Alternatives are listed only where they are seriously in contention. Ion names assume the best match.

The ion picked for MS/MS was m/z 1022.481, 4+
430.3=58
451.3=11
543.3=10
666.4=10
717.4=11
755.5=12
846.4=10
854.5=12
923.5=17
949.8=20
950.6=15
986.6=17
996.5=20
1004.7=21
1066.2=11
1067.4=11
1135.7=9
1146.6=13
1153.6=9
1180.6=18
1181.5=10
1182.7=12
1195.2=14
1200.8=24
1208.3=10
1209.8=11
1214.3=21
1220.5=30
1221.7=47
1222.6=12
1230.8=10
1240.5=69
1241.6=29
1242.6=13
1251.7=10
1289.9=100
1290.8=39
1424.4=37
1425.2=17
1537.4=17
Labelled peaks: y4 = 430.3; y5 = 543.3; b3 = 666.4; y7 = 717.4; b11++ = 755.5; y8 = 846.4; b5 = 854.5; y20++ = 986.6; b6-H2O = 996.5; b19-H2O++ = 1135.7; y11 = 1146.6; b20++ = 1195.2; b21-H2O++ = 1221.7; b21++ = 1230.8; b8 = 1240.5; b8 iso1 = 1241.6; y26++ = 1289.9; y29++ = 1424.4; y31++ = 1537.4
What it could be:
1. (+304.21)-TPYSTC(+57.02)PEPGDPFGSM(+15.99)ATATAPAALEGGWESSLPASR, fairly confident, 90%
Modifications: a TMTpro tag on the N-terminus, carbamidomethylation on C6 and oxidation on M16 | Chemical formula: C171[13C]7H269N43[15N]2O61S2 | Intensity explained: 60% | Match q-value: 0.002 | Protein match: Transmembrane protein 221 (TMEM221, A6NGB7) | Observed mass: 4085.895 Da | Order not fixed by the main ion series: T1-Y3, S4-T5, P7-E8, P9-D11, P12-A17, T18-T20, P22-E26, G27-W29, P34-R37

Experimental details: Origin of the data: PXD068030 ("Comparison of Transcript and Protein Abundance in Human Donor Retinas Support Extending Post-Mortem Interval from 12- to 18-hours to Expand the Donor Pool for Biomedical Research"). The sample originates from Homo sapiens. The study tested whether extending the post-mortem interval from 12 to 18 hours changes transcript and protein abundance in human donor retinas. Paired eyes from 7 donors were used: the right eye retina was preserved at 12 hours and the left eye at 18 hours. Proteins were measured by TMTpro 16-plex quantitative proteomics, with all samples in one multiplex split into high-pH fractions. Recorded for this sample: material: retina (macular punch inferior to fovea); mixed in multiplex: post-mortem interval 12 h and 18 h, 7 donors; fraction: high pH fraction 22% acetonitrile. Digest: trypsin. Instrument: Orbitrap Eclipse (fragmentation by CID). The fragment scans are low resolution (about ±0.5 m/z).